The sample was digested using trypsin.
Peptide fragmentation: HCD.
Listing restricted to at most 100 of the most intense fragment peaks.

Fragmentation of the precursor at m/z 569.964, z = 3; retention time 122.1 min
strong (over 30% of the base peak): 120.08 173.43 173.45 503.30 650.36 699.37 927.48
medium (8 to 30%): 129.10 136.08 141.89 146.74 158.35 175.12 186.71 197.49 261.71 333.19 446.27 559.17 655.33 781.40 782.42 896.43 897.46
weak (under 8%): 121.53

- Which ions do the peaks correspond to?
  y1 +R: 175.12
y3 +SA: 333.19
y4 +I: 446.27
y5 +G: 503.30
y6 +F: 650.36
y7 +M: 781.40
y8 +D: 896.43
y14 2+: 782.42
b7: 699.37
b9 +LD: 927.48
imm F: 120.08

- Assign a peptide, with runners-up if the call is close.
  {"SGKPSELLDMFGISAR": "near certain"}

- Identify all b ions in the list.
  b7 and b9.

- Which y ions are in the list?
  y1, y3, y4, y5, y6, y7, y8 and y14.